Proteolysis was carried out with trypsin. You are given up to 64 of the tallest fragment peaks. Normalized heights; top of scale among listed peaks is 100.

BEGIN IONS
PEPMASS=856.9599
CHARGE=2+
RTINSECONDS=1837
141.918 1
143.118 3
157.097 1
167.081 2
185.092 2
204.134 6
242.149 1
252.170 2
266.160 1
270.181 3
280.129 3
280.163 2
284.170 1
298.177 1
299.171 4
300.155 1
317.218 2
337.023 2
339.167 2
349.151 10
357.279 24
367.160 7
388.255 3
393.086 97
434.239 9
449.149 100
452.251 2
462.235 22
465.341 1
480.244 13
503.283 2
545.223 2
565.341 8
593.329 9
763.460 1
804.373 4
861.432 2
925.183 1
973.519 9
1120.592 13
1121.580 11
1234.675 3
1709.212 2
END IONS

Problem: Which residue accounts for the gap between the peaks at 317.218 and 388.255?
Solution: Spacing 71.037 -> alanine (A), residue mass 71.037.

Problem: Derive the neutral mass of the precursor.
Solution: Using (m/z − 1.00728) × 2, the mass is 1711.905 Da.

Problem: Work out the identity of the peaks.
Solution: 204.134 y2 | 242.149 int AIG | 280.129 b3 | 280.163 int PSI-18 | 298.177 int PSI | 300.155 int IDA | 317.218 y3 | 339.167 a4 | 349.151 b4-18 | 367.160 b4 | 388.255 y4 | 452.251 a5 | 462.235 b5-18 | 480.244 b5 | 503.283 y5 | 593.329 b6 | 973.519 y9 | 1120.592 y10

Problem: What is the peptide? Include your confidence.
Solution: (-17.03)-QAPSIIFIDEIDAIGK (confident, 99%)

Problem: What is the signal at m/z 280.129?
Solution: m/z 280.129: b3, the first 3 residues (QAP), charge 1+.

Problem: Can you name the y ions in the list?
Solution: y2, y3, y4, y5, y9 and y10.

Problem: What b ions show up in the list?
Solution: b3, b4, b5 and b6.

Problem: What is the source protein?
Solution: ATP-dependent zinc metalloprotease FtsH (ftsH, P71408, Helicobacter pylori), residues 261 to 276.